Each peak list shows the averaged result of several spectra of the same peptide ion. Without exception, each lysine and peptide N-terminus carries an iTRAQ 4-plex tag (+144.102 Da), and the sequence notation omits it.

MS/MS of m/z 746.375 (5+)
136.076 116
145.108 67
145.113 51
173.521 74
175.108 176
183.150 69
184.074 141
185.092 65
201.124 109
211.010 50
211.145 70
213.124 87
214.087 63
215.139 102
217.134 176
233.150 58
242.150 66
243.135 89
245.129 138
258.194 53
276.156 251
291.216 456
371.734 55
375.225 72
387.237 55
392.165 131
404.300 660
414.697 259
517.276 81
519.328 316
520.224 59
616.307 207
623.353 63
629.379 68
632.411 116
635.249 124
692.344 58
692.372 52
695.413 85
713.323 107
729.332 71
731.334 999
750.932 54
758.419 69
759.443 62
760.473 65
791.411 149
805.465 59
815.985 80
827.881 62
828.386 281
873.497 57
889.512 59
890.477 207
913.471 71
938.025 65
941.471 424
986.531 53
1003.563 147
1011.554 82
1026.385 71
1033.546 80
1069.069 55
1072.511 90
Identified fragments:
| m/z | ion |
|---|---|
| 145.108 | whole tag |
| 183.150 | int(PL-CO) |
| 211.145 | int(PL) |
| 215.139 | int(IE-CO) |
| 217.134 | int(LM-CO) |
| 242.150 | int(IQ) |
| 243.135 | int(IE) |
| 245.129 | int(LM) |
| 258.194 | b1 |
| 291.216 | y1 |
| 371.734 | y5-H2O^2 |
| 387.237 | b2 |
| 392.165 | int(PFM[+15.9949]) |
| 404.300 | y2 |
| 519.328 | y3 |
| 520.224 | int(PFM[+15.9949]Q) |
| 616.307 | b4 |
| 629.379 | int(DIQK) |
| 632.411 | y4 |
| 635.249 | int(PFM[+15.9949]QD) |
| 695.413 | y9^2 |
| 713.323 | b5-H2O |
| 731.334 | b5 |
| 750.932 | y10-NH3^2 |
| 759.443 | y10^2 |
| 760.473 | y5 |
| 815.985 | y11^2 |
| 828.386 | b6 |
| 873.497 | y12^2 |
| 889.512 | y6 |
| 913.471 | a7 |
| 938.025 | y13^2 |
| 941.471 | b7 |
| 1011.554 | y14^2 |
| 1069.069 | y15^2 |
| 1072.511 | b8 |
Top hit: IENDDPLMPFM[+15.9949]QDFEDIQKDIEQLDIK (high, 90%); IENDDPLM[+15.9949]PFMQDFEDIQKDIEQLDIK (very low, 10%)
PTMs: oxidation on M11 | Chemical formula: C156[13C]9H259N36[15N]3O54S2 | Calculated monoisotopic mass: 3726.8374 Da | Bond coverage: 20 of 26

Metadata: Sample source (organism): Plasmodium falciparum. MS/MS fragmentation: HCD.